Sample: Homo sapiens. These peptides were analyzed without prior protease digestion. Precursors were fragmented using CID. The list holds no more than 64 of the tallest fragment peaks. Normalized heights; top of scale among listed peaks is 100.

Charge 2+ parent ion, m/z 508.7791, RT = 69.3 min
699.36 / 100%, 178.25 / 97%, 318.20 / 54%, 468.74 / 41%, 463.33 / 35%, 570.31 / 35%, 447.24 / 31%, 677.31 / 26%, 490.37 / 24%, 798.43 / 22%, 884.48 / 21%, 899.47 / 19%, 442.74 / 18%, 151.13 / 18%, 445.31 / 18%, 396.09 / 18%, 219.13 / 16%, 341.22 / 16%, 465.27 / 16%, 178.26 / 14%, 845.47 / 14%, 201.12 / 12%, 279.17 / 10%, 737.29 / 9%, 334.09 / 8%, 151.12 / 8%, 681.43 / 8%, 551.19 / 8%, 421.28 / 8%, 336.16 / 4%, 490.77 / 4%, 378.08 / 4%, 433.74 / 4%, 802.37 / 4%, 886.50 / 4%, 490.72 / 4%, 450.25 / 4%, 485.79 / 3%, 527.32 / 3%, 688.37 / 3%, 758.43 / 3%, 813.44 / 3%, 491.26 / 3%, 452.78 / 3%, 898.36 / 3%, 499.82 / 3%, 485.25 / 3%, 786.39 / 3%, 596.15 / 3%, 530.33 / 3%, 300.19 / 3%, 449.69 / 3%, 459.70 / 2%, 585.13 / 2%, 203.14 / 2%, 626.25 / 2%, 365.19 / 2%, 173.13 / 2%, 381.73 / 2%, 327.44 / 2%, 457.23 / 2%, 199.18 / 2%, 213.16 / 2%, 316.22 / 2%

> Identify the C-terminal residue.
Valine (V).

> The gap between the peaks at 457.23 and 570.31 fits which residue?
The gap comes to 113.08. The residue that fits is leucine or isoleucine (L/I), residue mass 113.08.

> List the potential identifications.
VLEDLEVTV
Confidence: 98%

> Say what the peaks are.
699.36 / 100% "b6", 178.25 / 97% "unassigned", 318.20 / 54% "y3", 468.74 / 41% "unassigned", 463.33 / 35% "unassigned", 570.31 / 35% "b5", 447.24 / 31% "y4", 677.31 / 26% "unassigned", 490.37 / 24% "unassigned", 798.43 / 22% "b7", 884.48 / 21% "unassigned", 899.47 / 19% "b8", 442.74 / 18% "unassigned", 151.13 / 18% "unassigned", 445.31 / 18% "unassigned", 396.09 / 18% "unassigned", 219.13 / 16% "y2", 341.22 / 16% "unassigned", 465.27 / 16% "unassigned", 178.26 / 14% "unassigned", 845.47 / 14% "unassigned", 201.12 / 12% "y2-H2O", 279.17 / 10% "unassigned", 737.29 / 9% "unassigned", 334.09 / 8% "unassigned", 151.12 / 8% "unassigned", 681.43 / 8% "unassigned", 551.19 / 8% "unassigned", 421.28 / 8% "unassigned", 336.16 / 4% "unassigned", 490.77 / 4% "unassigned", 378.08 / 4% "unassigned", 433.74 / 4% "unassigned", 802.37 / 4% "unassigned", 886.50 / 4% "unassigned", 490.72 / 4% "unassigned", 450.25 / 4% "unassigned", 485.79 / 3% "unassigned", 527.32 / 3% "unassigned", 688.37 / 3% "unassigned", 758.43 / 3% "unassigned", 813.44 / 3% "unassigned", 491.26 / 3% "unassigned", 452.78 / 3% "unassigned", 898.36 / 3% "unassigned", 499.82 / 3% "unassigned", 485.25 / 3% "unassigned", 786.39 / 3% "y7-H2O", 596.15 / 3% "unassigned", 530.33 / 3% "unassigned", 300.19 / 3% "y3-H2O", 449.69 / 3% "unassigned", 459.70 / 2% "unassigned", 585.13 / 2% "unassigned", 203.14 / 2% "unassigned", 626.25 / 2% "unassigned", 365.19 / 2% "unassigned", 173.13 / 2% "unassigned", 381.73 / 2% "unassigned", 327.44 / 2% "unassigned", 457.23 / 2% "b4", 199.18 / 2% "unassigned", 213.16 / 2% "b2", 316.22 / 2% "unassigned"

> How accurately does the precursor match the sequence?
The expected m/z is 508.7791, making the error -0.1 ppm.